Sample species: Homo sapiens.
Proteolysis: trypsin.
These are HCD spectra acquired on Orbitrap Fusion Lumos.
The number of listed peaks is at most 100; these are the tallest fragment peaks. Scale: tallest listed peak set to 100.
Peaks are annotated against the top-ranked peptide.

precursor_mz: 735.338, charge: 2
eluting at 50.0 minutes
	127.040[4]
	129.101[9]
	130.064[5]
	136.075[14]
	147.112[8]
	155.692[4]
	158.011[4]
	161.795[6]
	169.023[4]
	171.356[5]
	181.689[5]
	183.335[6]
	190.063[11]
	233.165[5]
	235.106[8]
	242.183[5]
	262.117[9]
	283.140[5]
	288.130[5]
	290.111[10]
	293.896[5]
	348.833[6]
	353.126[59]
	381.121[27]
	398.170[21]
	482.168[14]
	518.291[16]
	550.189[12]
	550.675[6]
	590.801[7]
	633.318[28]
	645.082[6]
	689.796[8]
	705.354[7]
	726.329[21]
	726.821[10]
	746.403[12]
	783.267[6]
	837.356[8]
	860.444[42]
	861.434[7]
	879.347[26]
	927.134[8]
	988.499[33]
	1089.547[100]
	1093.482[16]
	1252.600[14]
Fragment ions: 518.291 y4, 633.318 y5 +D, 746.403 y6 +I, 860.444 y7 +N, 988.499 y8 +Q, 1089.547 y9 +T, 1252.600 y10 +Y, 381.121 b2 +(cam)-C(cam)Y, 482.168 b3 +T, 837.356 b6 +QNI, 190.063 a1, 353.126 a2, 726.329 precursor-H2O(2+), 726.821 precursor-NH3(2+), 136.075 Imm-Y
Possible peptides:
1. (cam)-C(cam)YTQNIDTLER (90%)
Elemental formula: C60H96N18O23S; Calculated monoisotopic mass: 1468.6616 Da; Matched intensity: 62%; Organism: Homo sapiens; Stretches of unproven order: T8-R11